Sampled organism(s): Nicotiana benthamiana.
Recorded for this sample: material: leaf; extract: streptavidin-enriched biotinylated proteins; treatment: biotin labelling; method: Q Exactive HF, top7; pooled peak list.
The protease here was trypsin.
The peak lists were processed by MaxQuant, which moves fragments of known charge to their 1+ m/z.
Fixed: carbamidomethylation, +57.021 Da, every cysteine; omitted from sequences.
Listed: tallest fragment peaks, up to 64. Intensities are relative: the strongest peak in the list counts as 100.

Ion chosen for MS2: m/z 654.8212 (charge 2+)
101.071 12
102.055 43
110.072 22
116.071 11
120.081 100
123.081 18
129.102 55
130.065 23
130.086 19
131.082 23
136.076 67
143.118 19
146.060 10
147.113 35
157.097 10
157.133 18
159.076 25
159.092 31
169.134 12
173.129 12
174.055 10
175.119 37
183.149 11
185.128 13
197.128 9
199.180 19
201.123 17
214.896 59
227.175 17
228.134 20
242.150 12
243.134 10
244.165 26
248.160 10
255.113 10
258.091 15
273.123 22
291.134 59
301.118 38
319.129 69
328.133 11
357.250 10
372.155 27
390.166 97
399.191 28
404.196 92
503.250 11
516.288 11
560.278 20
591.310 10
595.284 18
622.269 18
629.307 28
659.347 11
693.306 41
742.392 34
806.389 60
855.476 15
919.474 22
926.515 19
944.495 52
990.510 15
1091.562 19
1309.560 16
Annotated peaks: y1 at 147.113, y3 at 404.196, y5 at 622.269, y6 at 693.306, y7 at 806.389, y8 at 919.474, y9 at 990.510, b2 at 319.129, b3 at 390.166, b4 at 503.250, y1-H2O at 129.102, y1-NH3 at 130.086, y6-CH4SO at 629.307, y7-CH4SO at 742.392, y8-CH4SO at 855.476, y9-CH4SO at 926.515, b2-H2O at 301.118, b3-H2O at 372.155, a2 at 291.134, internal-AI-CO at 157.133, internal-AI at 185.128, internal-IL-CO at 199.180, internal-IL at 227.175, internal-PC at 258.091, immonium E at 102.055, immonium F at 120.081
ID: [+42.0106]-EFAILAAM[+15.9949]PCK
P(correct): 80%
Neutral mass: 1307.628 Da